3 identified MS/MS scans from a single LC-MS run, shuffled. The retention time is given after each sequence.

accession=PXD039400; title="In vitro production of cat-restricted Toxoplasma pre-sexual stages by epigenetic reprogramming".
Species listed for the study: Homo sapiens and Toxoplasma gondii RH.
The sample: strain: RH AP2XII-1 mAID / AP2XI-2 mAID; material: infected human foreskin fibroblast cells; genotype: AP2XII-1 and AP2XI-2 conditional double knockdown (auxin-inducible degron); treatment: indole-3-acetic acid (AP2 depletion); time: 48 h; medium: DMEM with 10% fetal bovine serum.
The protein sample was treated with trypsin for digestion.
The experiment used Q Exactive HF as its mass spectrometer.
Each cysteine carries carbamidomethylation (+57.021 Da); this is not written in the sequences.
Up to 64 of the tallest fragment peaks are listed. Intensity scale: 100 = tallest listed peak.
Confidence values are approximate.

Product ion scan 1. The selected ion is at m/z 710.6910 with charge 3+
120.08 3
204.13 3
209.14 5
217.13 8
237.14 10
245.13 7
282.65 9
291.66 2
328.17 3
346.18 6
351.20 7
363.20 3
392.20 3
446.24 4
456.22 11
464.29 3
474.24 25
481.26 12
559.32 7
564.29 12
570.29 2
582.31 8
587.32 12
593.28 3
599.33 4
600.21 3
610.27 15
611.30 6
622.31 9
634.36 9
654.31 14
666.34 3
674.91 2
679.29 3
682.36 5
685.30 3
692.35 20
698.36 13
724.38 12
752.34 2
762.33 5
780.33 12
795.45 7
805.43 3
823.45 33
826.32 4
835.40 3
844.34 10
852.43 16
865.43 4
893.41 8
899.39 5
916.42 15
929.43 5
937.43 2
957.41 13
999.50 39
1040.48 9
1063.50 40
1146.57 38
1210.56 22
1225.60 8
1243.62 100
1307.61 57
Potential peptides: {"HVPFTQIPFFW(diox)SM(ox)IFGK": "90%"}
Identified fragments:
120.08 3 Imm-F
204.13 3 y2
209.14 5 a2
217.13 8 unassigned
237.14 10 b2
245.13 7 unassigned
282.65 9 b5-H2O++
291.66 2 b5++
328.17 3 int. PFT-H2O
346.18 6 int. PFT
351.20 7 y3
363.20 3 unassigned
392.20 3 int. PFF
446.24 4 unassigned
456.22 11 unassigned
464.29 3 y4
474.24 25 int. PFTQ
481.26 12 b4
559.32 7 unassigned
564.29 12 b5-H2O
570.29 2 unassigned
582.31 8 b5
587.32 12 int. PFTQI
593.28 3 unassigned
599.33 4 unassigned
600.21 3 int. FW(diox)SM(ox)
610.27 15 int. PFFW(diox)
611.30 6 unassigned
622.31 9 y10-CH4SO++
634.36 9 y6-CH4SO
654.31 14 y10++
666.34 3 unassigned
674.91 2 unassigned
679.29 3 unassigned
682.36 5 unassigned
685.30 3 unassigned
692.35 20 b6-H2O
698.36 13 y6
724.38 12 unassigned
752.34 2 unassigned
762.33 5 unassigned
780.33 12 unassigned
795.45 7 unassigned
805.43 3 b7-H2O
823.45 33 b7
826.32 4 unassigned
835.40 3 unassigned
844.34 10 int. PFFW(diox)SM(ox)
852.43 16 y7-CH4SO
865.43 4 unassigned
893.41 8 unassigned
899.39 5 y7-NH3
916.42 15 y7
929.43 5 unassigned
937.43 2 unassigned
957.41 13 unassigned
999.50 39 y8-CH4SO
1040.48 9 unassigned
1063.50 40 y8
1146.57 38 y9-CH4SO
1210.56 22 y9
1225.60 8 unassigned
1243.62 100 y10-CH4SO
1307.61 57 y10
Elution time: 319.1 minutes

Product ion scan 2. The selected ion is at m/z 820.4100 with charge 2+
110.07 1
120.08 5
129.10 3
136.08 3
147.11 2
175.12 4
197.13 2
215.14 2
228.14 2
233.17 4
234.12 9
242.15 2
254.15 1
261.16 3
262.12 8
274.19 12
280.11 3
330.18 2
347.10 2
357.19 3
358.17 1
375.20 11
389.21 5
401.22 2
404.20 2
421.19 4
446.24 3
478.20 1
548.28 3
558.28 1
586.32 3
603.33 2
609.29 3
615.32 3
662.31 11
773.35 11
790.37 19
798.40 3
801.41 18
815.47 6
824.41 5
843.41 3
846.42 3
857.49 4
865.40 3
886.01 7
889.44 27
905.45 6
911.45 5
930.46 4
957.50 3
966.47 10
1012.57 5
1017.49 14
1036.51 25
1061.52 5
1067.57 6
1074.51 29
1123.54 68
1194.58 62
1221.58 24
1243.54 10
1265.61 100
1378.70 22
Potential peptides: {"NFIAASFVQSADDVR": "99%"}
Identified fragments:
110.07 1 unassigned
120.08 5 Imm-F
129.10 3 unassigned
136.08 3 unassigned
147.11 2 unassigned
175.12 4 y1
197.13 2 unassigned
215.14 2 unassigned
228.14 2 int. VQ
233.17 4 int. FI-CO
234.12 9 a2
242.15 2 unassigned
254.15 1 unassigned
261.16 3 int. FI
262.12 8 b2
274.19 12 y2
280.11 3 unassigned
330.18 2 unassigned
347.10 2 unassigned
357.19 3 b3-H2O
358.17 1 unassigned
375.20 11 b3
389.21 5 y3
401.22 2 unassigned
404.20 2 unassigned
421.19 4 unassigned
446.24 3 b4
478.20 1 unassigned
548.28 3 unassigned
558.28 1 unassigned
586.32 3 unassigned
603.33 2 unassigned
609.29 3 unassigned
615.32 3 unassigned
662.31 11 y6
773.35 11 y7-NH3
790.37 19 y7
798.40 3 unassigned
801.41 18 unassigned
815.47 6 unassigned
824.41 5 unassigned
843.41 3 unassigned
846.42 3 unassigned
857.49 4 unassigned
865.40 3 unassigned
886.01 7 unassigned
889.44 27 y8
905.45 6 unassigned
911.45 5 unassigned
930.46 4 unassigned
957.50 3 unassigned
966.47 10 unassigned
1012.57 5 unassigned
1017.49 14 unassigned
1036.51 25 y9
1061.52 5 unassigned
1067.57 6 unassigned
1074.51 29 unassigned
1123.54 68 y10
1194.58 62 y11
1221.58 24 unassigned
1243.54 10 unassigned
1265.61 100 y12
1378.70 22 y13
Elution time: 164.2 minutes

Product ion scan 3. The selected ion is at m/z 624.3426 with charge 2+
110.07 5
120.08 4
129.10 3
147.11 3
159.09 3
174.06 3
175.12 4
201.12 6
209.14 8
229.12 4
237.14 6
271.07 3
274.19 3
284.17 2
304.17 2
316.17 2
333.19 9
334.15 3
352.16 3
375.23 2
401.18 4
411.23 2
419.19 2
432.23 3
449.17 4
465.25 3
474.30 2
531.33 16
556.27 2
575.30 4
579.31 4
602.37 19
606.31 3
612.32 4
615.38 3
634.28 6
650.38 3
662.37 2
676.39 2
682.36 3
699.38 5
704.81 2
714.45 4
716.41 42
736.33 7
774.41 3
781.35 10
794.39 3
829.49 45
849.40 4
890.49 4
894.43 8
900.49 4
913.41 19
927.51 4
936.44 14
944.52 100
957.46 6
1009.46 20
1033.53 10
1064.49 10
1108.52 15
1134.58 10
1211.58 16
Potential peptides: {"LW(kyn)DLNAGVTVR": "90%"}
Identified fragments:
110.07 5 unassigned
120.08 4 unassigned
129.10 3 unassigned
147.11 3 unassigned
159.09 3 Imm-W
174.06 3 unassigned
175.12 4 y1
201.12 6 int. VT
209.14 8 unassigned
229.12 4 int. DL
237.14 6 unassigned
271.07 3 unassigned
274.19 3 y2
284.17 2 unassigned
304.17 2 b2
316.17 2 unassigned
333.19 9 unassigned
334.15 3 unassigned
352.16 3 unassigned
375.23 2 y3
401.18 4 b3-H2O
411.23 2 unassigned
419.19 2 b3
432.23 3 unassigned
449.17 4 unassigned
465.25 3 unassigned
474.30 2 y4
531.33 16 y5
556.27 2 unassigned
575.30 4 unassigned
579.31 4 unassigned
602.37 19 y6
606.31 3 unassigned
612.32 4 unassigned
615.38 3 unassigned
634.28 6 unassigned
650.38 3 unassigned
662.37 2 unassigned
676.39 2 unassigned
682.36 3 unassigned
699.38 5 y7-NH3
704.81 2 unassigned
714.45 4 unassigned
716.41 42 y7
736.33 7 unassigned
774.41 3 unassigned
781.35 10 unassigned
794.39 3 unassigned
829.49 45 y8
849.40 4 unassigned
890.49 4 unassigned
894.43 8 unassigned
900.49 4 unassigned
913.41 19 unassigned
927.51 4 y9-NH3
936.44 14 unassigned
944.52 100 y9
957.46 6 b9-NH3
1009.46 20 unassigned
1033.53 10 unassigned
1064.49 10 unassigned
1108.52 15 unassigned
1134.58 10 y10
1211.58 16 unassigned
Elution time: 121.5 minutes